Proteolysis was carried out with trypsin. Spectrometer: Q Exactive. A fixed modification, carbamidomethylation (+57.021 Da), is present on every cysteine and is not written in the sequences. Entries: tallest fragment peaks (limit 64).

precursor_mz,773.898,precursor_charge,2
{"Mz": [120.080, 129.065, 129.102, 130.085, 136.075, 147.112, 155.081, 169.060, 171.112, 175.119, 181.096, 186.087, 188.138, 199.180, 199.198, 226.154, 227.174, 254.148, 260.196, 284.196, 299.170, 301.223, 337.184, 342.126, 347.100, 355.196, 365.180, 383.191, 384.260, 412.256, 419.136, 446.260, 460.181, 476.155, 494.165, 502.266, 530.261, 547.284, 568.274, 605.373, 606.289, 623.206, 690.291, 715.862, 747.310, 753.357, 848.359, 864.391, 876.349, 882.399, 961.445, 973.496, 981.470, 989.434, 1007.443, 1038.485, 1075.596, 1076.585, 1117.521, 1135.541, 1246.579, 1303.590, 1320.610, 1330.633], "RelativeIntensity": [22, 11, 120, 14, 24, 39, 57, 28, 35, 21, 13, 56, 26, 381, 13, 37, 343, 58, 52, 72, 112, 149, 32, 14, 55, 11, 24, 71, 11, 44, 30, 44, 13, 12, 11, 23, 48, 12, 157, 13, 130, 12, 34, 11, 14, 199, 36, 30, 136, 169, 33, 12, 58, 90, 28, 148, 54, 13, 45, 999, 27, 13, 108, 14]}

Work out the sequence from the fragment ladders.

The precursor has m/z 773.898 and charge 2+, which gives a neutral mass of 1545.781 Da.

y ladder, read from the C-terminal end, beginning with water plus a proton (19.018):
y1 147.112: +128.094 = K
y2 260.196: +113.084 = L/I
y 446.260: +186.064 = a gap consistent with W, or A + D, or E + G
y 606.289: +160.029 = C(+57.02)
y 753.357: +147.068 = F
y 882.399: +129.042 = E
y 981.470: +99.071 = V
y 1038.485: +57.015 = G
y 1135.541: +97.056 = P
y 1320.610: +185.069 = a gap consistent with A + N, or G + Q
Step from the final y ion to the whole peptide (MH+): 226.18 = maybe L/I + L/I

b fragments, read from the N-terminus, starting with one proton (1.007):
b2 227.174: +226.167 = maybe L/I + L/I
b3 284.196: +57.022 = G
b4 412.256: +128.060 = Q

These singly charged ions give only part of the sequence: [226.167]GQPGVEFC[186.064]LK. Mass does not tell L from I, so L stands for either.

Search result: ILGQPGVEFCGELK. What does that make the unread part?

226.167 Da is IL, whose residues add up to 226.168.
186.064 Da is GE, whose residues add up to 186.064.
Peptide mass: 1545.786 Da (calculated).

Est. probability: 99%
Interpreted peaks: 120.08 immonium F; 129.10 y1-H2O; 130.09 y1-NH3; 147.11 y1; 155.08 int. PG; 171.11 int. LG; 186.09 int. GQ; 199.18 a2; 227.17 b2; 254.15 int. PGV; 260.20 y2; 284.20 b3; 299.17 int. LGQ; 347.10 int. CGE; 383.19 int. PGVE; 384.26 a4; 412.26 b4; 446.26 y4; 460.18 int. CGEL; 494.17 int. EFCG; 530.26 int. PGVEF; 568.27 y10 2+; 606.29 y5; 690.29 int. PGVEFC; 753.36 y6; 864.39 y7-H2O; 882.40 y7; 981.47 y8; 1038.49 y9; 1117.52 y10-H2O; 1135.54 y10; 1246.58 y11-NH3; 1303.59 y12-NH3; 1320.61 y12